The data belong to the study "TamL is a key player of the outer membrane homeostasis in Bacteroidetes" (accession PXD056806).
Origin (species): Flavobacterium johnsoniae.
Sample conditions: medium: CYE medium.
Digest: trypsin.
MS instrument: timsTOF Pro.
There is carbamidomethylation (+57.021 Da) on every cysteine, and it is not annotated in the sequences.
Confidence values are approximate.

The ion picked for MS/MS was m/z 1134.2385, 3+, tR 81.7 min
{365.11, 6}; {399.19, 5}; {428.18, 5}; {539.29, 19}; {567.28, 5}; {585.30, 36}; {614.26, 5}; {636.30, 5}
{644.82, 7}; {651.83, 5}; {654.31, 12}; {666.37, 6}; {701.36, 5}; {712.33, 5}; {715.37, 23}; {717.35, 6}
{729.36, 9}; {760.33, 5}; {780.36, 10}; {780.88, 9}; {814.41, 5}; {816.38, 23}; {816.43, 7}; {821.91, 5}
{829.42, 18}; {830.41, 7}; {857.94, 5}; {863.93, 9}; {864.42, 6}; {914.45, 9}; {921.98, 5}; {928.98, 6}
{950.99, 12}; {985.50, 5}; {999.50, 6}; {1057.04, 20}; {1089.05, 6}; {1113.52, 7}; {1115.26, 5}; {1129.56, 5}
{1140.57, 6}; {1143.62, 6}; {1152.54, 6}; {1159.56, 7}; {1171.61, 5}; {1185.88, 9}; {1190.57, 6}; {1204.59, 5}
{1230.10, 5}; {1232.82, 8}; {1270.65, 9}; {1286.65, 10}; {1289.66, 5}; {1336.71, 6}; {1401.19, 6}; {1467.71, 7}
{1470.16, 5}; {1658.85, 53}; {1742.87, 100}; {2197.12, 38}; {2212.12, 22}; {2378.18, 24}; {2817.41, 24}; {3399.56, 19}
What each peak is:
| m/z | ion |
|---|---|
| 715.37 | y(6) |
| 829.42 | y(7) +N |
| 1204.59 | y(10) +DFL |
| 1742.87 | y(15) |
| 1057.04 | y(19)++ |
| 2212.12 | y(20) +V |
| 1336.71 | y(24)++ |
| 585.30 | b(6) |
| 729.36 | b(8) +GS |
| 816.38 | b(9) +S |
| 1658.85 | b(17) |
| 2197.12 | b(22) |
| 814.41 | y(14)-H2O++ |
| 712.33 | b(8)-NH3 |
| 1270.65 | b(13)-H2O |
| 701.36 | a(8) |
| 654.31 | internal PVDNID |
What it could be:
1. GNNSLVGSSPLYVVDGVPVDNIDFLNPQDISR (0.90)
Modified residues: none
Calculated mass: 3399.6947 Da
Error: -0.3 ppm